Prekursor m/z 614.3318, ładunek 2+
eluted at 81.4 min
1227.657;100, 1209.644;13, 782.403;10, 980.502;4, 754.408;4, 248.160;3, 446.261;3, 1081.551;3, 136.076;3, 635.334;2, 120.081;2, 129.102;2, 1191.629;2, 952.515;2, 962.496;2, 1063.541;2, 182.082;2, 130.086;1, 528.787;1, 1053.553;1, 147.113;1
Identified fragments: 120.081 Imm-F, 129.102 y1-H2O, 130.086 y1-NH3, 147.113 y1, 248.160 y2, 446.261 y4, 635.334 b5, 754.408 a6, 782.403 b6, 962.496 b8-H2O, 980.502 b8, 1053.553 y9-H2O, 1063.541 b9-H2O, 1081.551 b9, 1227.657 prec
Likeliest peptide: RMFLSFPTTK
Chance of being right: 90%
Modifications: none; Chemical formula: C57H90N14O14S; Cleavages seen: 4 of 9; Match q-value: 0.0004

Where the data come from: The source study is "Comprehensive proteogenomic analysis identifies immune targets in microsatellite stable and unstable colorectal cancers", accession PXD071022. Material from Homo sapiens was analysed. Recorded for this sample: material: primary tumor tissue (colon); clinical group: colorectal adenocarcinoma; extract: HLA class I peptides (W6/32 immunoprecipitation). No enzymatic digestion preceded the measurement of these peptides. Measurements were performed with Orbitrap Ascend as the instrument.